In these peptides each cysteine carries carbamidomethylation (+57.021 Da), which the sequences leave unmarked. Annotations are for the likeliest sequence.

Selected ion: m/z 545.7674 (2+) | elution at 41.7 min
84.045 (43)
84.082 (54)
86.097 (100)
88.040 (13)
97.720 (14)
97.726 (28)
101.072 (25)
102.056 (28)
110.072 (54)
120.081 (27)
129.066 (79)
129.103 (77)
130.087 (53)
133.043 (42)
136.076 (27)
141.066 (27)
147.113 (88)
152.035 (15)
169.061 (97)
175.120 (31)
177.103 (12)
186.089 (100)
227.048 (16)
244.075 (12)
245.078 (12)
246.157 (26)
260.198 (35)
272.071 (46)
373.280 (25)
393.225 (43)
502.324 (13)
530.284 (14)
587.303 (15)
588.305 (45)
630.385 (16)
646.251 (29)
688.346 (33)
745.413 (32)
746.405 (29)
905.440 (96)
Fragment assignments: 147.11 is y1 +K | 260.20 is y2 +I | 373.28 is y3 +L | 502.32 is y4 +E | 630.39 is y5 +Q | 745.41 is y6 +D | 905.44 is y7 +C | 186.09 is b2 +GQ | 129.10 is y1-H2O | 130.09 is y1-NH3 | 169.06 is b2-NH3 | 84.05 is immonium E-H2O | 84.08 is immonium K-NH3 | 86.10 is immonium L/I | 88.04 is immonium D | 101.07 is immonium Q | 102.06 is immonium E | 133.04 is immonium C(cam)
Ranked matches:
  GQCDQELIK - almost certain
Modified residues: only the fixed ones
Molecular formula: C44H75N13O17S
Protein match: Clathrin heavy chain (NEMVEDRAFT_v1g163153, A7RVC0)
Taxon: Nematostella vectensis
Residues whose order the peaks leave open: G1-Q2

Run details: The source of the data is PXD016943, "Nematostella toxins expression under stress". The sample derives from Nematostella vectensis. Conditions of this sample: material: whole polyps (3 females pooled); strain: North Carolina population; treatment: control (20 °C, normal conditions). Proteins were subjected to digestion with trypsin. Instrument and fragmentation method: Q Exactive, HCD.